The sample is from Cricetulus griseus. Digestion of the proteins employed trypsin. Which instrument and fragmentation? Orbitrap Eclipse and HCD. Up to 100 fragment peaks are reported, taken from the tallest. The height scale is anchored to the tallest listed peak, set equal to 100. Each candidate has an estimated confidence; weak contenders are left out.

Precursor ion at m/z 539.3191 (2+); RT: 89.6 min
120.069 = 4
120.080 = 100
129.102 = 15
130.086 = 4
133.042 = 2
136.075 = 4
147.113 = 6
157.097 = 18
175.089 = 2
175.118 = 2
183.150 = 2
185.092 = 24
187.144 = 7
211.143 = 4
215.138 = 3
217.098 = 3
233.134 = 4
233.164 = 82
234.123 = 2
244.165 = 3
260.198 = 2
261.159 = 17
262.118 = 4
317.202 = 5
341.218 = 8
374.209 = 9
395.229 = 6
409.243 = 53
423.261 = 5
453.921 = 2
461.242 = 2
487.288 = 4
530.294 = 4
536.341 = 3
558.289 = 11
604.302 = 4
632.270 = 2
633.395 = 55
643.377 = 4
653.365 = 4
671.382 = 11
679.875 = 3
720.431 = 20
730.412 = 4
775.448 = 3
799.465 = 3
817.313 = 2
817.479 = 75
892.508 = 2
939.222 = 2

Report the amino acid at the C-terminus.
Lysine, K.

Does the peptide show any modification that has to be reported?
Nope.

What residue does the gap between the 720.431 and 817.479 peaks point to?
For a gap of 97.048, the match is proline (P), with residue mass 97.053.

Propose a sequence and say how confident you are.
  FLPSPLYLK: 99%

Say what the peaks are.
imm. F = 120.080, y1-H2O = 129.102, y1-NH3 = 130.086, imm. Y = 136.075, y1 = 147.113, internal-PS-CO = 157.097, internal-LP-CO = 183.150, internal-PS = 185.092, internal-LP = 211.143, a2 = 233.164, y2 = 260.198, b2 = 261.159, y5++ = 317.202, internal-PLY = 374.209, internal-LPSP = 395.229, y7++ = 409.243, y3 = 423.261, internal-PLYL = 487.288, y4 = 536.341, internal-PSPLY = 558.289, y5 = 633.395, y6 = 720.431, y7-H2O = 799.465, y7 = 817.479